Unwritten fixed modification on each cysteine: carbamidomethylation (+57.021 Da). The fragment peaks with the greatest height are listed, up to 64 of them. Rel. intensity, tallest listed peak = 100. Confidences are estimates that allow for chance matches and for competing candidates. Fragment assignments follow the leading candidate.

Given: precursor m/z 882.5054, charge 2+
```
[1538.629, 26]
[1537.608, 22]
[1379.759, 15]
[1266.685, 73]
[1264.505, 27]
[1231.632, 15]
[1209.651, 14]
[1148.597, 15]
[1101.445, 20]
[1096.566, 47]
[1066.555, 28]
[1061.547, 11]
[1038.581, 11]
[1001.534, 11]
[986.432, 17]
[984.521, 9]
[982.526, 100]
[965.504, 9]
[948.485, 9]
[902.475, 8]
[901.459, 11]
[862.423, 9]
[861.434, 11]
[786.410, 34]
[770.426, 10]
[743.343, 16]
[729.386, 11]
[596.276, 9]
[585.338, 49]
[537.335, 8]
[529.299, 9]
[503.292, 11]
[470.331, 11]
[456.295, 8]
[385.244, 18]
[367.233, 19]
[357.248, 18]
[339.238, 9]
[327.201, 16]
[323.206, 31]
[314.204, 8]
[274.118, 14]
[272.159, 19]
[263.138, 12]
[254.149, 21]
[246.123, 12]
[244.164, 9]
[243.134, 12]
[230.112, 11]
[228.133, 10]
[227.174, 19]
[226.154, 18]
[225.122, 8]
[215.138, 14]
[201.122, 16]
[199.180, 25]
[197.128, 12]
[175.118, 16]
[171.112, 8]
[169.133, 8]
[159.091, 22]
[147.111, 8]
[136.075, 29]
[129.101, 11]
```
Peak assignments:
b2+ 171.112
y1+ 175.118
a3+ 244.164
b3-H2O+ 254.149
b3+ 272.159
a4+ 357.248
b4-H2O+ 367.233
b4+ 385.244
y4+ 503.292
b6-H2O+ 537.335
y6+ 729.386
y7+ 786.410
y9-NH3+ 965.504
y9+ 982.526
y10+ 1096.566
y11+ 1209.651
y12+ 1266.685
y13+ 1379.759
Proposed sequence: LGTLIGLNPVGPESQIR (near certain, 99%)
Modifications: none
Formula: C78H134N22O24
Precursor mass error: +1.2 ppm
Cleavages seen: 11 of 16
Source protein: BPI fold-containing family B member 2 (BPIFB2, Q8N4F0)
Location: 188-204
Specificity: one end was not made by the enzyme
Order not shown by the fragments: L1-G2, P9-V10, P12-E13, S14-I16

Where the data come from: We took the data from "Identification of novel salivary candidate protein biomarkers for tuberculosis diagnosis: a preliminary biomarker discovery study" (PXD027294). Organism of origin: Homo sapiens. Proteins were proteolysed with trypsin. Acquisition: HCD on Q Exactive.